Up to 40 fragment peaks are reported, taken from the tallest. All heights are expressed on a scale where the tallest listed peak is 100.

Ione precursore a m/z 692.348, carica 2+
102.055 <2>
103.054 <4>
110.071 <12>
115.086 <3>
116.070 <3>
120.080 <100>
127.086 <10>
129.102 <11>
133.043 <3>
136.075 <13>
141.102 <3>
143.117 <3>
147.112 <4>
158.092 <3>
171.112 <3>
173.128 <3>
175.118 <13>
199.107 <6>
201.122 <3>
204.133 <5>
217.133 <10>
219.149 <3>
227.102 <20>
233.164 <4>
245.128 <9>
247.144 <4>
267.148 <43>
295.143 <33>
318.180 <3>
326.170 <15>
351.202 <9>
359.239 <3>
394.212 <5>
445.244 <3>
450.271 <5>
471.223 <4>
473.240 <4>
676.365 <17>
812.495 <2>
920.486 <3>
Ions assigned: no ion series assigned
Best candidate: no reliable match
Neutral mass: 1382.681 Da

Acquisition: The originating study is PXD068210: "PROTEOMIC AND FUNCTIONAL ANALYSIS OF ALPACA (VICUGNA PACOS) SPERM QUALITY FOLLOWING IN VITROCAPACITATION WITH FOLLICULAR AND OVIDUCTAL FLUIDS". Biological source: Vicugna pacos. Sample details: material: follicular fluid; time: preovulatory (7-9 mm follicles). Enzymatic digestion was performed using trypsin. Mass spectrometer: Q Exactive. Fragmentation method: HCD.